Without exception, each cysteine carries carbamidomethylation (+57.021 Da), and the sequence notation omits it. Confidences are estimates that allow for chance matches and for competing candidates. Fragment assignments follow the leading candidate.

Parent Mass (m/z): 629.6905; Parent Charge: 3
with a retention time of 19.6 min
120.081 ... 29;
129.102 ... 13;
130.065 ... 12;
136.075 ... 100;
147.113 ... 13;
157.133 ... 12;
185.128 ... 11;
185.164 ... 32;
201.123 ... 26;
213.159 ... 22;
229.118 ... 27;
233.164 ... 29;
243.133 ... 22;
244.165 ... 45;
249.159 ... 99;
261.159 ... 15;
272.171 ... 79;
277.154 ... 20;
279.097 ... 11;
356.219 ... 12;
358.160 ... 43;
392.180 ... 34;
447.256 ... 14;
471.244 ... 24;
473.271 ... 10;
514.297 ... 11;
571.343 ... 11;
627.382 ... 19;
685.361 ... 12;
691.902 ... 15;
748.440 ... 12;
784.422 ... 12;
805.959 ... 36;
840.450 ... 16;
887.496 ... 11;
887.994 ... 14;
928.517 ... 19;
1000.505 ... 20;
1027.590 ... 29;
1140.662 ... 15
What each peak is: 147.113 = y1 | 244.165 = y2 | 473.271 = y5 | 928.517 = y9 | 1027.590 = y10 | 514.297 = y10++ | 1140.662 = y11 | 627.382 = y12++ | 691.902 = y13++ | 748.440 = y14++ | 805.959 = y15++ | 887.496 = y16++ | 277.154 = b2 | 392.180 = b3 | 129.102 = y1-H2O | 249.159 = a2 | 185.164 = int IV-CO | 201.123 = int DL-CO | 213.159 = int IV | 229.118 = int DL | 243.133 = int LE | 279.097 = int YD | 356.219 = int LEL | 358.160 = int DLE | 471.244 = int DLEL | 136.075 = immonium Y | 887.994 = y16++ isotope
Likeliest peptide: LYDLELIVNNKVASAPK
Chance of being right: 0.99
Modifications: none
Calculated monoisotopic mass: 1886.0513 Da
Precursor mass error: -0.9 ppm
Matched intensity: 73%
Bond coverage: 11 of 16
Organism: Homo sapiens

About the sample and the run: Organism of origin: Homo sapiens. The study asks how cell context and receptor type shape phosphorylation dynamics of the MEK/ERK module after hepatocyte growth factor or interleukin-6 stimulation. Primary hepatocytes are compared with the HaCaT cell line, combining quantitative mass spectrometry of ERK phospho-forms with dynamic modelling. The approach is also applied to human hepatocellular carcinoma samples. Protein cleavage by trypsin. Dissociation method: HCD.